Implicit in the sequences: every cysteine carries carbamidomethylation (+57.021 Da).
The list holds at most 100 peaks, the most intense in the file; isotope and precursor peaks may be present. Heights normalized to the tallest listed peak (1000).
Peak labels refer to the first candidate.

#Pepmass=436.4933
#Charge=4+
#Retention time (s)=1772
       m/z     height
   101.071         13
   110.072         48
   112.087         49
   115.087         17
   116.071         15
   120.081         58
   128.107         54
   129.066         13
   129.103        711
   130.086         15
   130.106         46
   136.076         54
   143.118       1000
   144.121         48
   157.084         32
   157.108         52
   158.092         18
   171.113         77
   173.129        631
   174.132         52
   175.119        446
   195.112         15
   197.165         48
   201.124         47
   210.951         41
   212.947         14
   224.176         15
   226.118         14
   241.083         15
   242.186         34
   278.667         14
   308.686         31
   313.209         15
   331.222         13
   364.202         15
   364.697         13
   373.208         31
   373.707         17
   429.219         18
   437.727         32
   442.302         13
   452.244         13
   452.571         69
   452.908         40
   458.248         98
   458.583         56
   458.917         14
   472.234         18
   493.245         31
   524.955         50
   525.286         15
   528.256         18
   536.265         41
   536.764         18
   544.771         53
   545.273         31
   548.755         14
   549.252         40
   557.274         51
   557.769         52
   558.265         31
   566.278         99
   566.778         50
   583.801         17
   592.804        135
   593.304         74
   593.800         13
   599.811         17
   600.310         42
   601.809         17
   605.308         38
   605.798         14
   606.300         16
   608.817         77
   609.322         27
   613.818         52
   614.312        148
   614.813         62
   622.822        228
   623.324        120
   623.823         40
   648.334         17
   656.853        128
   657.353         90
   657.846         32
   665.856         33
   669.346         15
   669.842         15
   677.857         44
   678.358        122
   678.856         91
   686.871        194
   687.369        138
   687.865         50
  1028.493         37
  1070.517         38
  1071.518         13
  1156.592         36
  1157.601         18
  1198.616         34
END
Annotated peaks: 101.071 Imm-Q | 112.087 Imm-R-NH3 | 143.118 a2 | 144.121 a2 M+1 | 157.108 y1-H2O | 158.092 y1-NH3 | 171.113 b2 | 173.129 int. IS-CO | 174.132 int. IS-CO M+1 | 175.119 y1 | 201.124 int. IS | 242.186 int. IK | 308.686 y4^2 | 313.209 y2-H2O | 331.222 y2 | 364.202 y5-H2O^2 | 364.697 y5-NH3^2 | 373.208 y5^2 | 373.707 y5^2 M+1 | 429.219 y6-NH3^2 | 442.302 int. ISIK | 458.248 y10^3 | 458.583 y10^3 M+1 | 458.917 y10^3 M+2 | 493.245 y7-H2O^2 | 524.955 y12^3 | 525.286 y12^3 M+1 | 557.274 y8-H2O^2 | 557.769 y8-NH3^2 | 566.278 y8^2 | 566.778 y8^2 M+1 | 613.818 y9-H2O^2 | 614.312 y9-NH3^2 | 614.813 y9-NH3^2 M+1 | 622.822 y9^2 | 623.324 y9^2 M+1 | 623.823 y9^2 M+2 | 678.358 y10-NH3^2 | 678.856 y10-NH3^2 M+1 | 686.871 y10^2 | 687.369 y10^2 M+1 | 687.865 y10^2 M+2
Leading candidate: GISIKLQEEERERR, probability 99%
Precursor error: +0.3 ppm; Protein: Small ribosomal subunit protein eS17 (RPS17, P08708); Location: 68-81; Taxon: Homo sapiens; Neutral mass: 1741.944 Da; Order not shown by the fragments: G1-I2, S3-I4, Q7-E9, R11-E12

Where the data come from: Species sampled: Homo sapiens. Proteolytic enzyme: trypsin. Tandem mass spectra were obtained by HCD.